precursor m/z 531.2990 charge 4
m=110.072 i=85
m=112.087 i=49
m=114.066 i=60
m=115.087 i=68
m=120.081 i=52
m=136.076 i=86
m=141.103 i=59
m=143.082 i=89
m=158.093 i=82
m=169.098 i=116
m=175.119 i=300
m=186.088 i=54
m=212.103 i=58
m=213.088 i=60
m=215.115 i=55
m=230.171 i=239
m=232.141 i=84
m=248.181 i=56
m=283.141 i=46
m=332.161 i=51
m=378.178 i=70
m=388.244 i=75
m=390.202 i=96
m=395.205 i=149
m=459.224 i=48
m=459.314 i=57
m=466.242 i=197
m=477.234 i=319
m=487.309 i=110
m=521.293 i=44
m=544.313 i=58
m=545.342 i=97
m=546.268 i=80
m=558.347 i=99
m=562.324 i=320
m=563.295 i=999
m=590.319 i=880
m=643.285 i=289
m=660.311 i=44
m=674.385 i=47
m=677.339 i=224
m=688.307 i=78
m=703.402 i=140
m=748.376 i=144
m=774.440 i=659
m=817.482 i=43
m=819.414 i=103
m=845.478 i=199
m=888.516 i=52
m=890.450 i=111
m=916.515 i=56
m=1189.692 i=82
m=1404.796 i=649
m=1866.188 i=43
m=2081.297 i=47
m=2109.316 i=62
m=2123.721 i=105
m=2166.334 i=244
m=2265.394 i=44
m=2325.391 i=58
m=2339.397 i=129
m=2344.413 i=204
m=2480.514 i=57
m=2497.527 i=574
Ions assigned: y1 +R at 175.119, b2 +[TMT6plex]-TG at 388.244, b3 +V at 487.309, b4 +A at 558.347, y1-17 at 158.093, y8-64 at 1189.692, a3 at 459.314, immonium R-17 at 112.087, immonium F at 120.081, tag ion at 230.171
Sequence: [TMT6plex]-TGVAPDVFAENM[Oxidation]K[TMT6plex]LR
Estimated confidence: fairly confident
Precursor error: +0.5 ppm; Matched intensity: 12%; Protein's organism: Homo sapiens

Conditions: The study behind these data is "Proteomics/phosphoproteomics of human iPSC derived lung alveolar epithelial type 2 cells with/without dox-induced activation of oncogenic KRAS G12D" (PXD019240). Sample origin: Homo sapiens. Sample conditions: strain: iPSC line with NKX2-1 GFP and SFTPC tdTomato reporters; material: iPSC-derived alveolar epithelial type 2 cells; genotype: doxycycline-inducible KRAS G12D in AAVS1; extract: whole proteome; tmt mix: doxycycline vs vehicle. The enzyme used for digestion was trypsin. Instrument: Q Exactive HF-X. These are deconvoluted peaks, so an ion of higher charge, the precursor included, can appear at its 1+ m/z.